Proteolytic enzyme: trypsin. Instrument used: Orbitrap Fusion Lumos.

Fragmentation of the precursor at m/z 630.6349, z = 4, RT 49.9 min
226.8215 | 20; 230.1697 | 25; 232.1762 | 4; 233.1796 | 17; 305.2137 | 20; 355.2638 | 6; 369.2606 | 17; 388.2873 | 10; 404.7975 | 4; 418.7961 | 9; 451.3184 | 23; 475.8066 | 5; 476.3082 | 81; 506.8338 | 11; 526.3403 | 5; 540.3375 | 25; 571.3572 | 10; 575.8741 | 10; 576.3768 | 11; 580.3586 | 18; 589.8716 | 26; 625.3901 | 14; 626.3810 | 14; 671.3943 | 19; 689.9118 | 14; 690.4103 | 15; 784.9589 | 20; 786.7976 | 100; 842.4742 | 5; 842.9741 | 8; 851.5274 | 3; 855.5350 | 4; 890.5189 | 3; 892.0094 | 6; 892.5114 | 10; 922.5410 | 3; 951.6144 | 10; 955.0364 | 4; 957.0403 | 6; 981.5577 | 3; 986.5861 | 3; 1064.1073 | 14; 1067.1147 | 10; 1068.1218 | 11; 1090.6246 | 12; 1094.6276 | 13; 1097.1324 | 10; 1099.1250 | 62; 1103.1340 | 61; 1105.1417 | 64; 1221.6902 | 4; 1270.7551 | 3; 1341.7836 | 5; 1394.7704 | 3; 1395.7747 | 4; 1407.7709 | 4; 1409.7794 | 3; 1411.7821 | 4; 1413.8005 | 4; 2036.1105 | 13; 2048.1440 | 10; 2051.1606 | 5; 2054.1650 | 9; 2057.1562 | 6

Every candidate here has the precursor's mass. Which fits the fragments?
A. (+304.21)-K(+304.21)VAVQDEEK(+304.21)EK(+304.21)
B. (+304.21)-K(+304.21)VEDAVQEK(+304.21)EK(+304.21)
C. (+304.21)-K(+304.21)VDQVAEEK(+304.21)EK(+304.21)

Select C ((+304.21)-K(+304.21)VDQVAEEK(+304.21)EK(+304.21)).

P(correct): 0.99
Labelled peaks:
m/z 451.3184: y1
m/z 580.3586: y2
m/z 506.8338: y3^2
m/z 571.3572: y4^2
m/z 1270.7551: y5
m/z 1341.7836: y6
m/z 671.3943: y6^2
m/z 784.9589: y8^2
m/z 842.4742: y9^2
m/z 892.0094: y10^2
m/z 369.2606: b1^2
m/z 418.7961: b2^2
m/z 951.6144: b3
m/z 476.3082: b3^2
m/z 540.3375: b4^2
m/z 589.8716: b5^2
m/z 625.3901: b6^2
m/z 689.9118: b7^2
m/z 690.4103: b10^3
m/z 626.3810: p-17^4
m/z 305.2137: intact tag
m/z 842.9741: y9^2 isotope
m/z 892.5114: y10^2 isotope